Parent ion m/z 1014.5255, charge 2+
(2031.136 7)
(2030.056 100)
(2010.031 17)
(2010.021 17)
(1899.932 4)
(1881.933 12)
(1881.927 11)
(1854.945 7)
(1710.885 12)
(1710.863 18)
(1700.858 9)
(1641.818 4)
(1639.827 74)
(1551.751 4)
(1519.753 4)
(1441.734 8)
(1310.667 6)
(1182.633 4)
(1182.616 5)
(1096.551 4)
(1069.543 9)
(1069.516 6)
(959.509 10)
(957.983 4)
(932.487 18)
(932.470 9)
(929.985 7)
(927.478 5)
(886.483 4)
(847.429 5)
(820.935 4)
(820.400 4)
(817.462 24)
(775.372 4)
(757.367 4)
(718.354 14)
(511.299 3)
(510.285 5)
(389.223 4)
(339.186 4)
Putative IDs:
- IGFAPTMGALHN(deam)GHLSLYK (0.99)
Modified residues: deamidation on N12
Theoretical neutral mass: 2027.0299 Da
Share of listed intensity explained: 51%
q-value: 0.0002
Protein: Pantothenate synthetase (panC, A0A3M7TJQ2)
Position in protein: 24-42
Taxon: Chryseobacterium nematophagum
Ion assignments: b4 (389.223), y4 (510.285), b7 (718.354), b8-H2O (757.367), b8 (775.372), y7 (817.462), y16-NH3(2+) (847.429), b18-H2O(2+) (932.470), y8 (932.487), y18(2+) (957.983), b10 (959.509), y9 (1069.543), b11 (1096.551), y10 (1182.633), y12 (1310.667), y13 (1441.734), y15 (1639.827), b17-H2O (1700.858), y16 (1710.863), b18 (1881.933)

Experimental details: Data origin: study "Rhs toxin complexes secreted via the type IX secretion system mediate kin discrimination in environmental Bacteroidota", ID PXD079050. Sample origin: Chryseobacterium nematophagum. Sample conditions: material: culture supernatant (secreted proteins); time: overnight culture; extract: TCA precipitation. Enzyme: trypsin. Data were collected on timsTOF HT.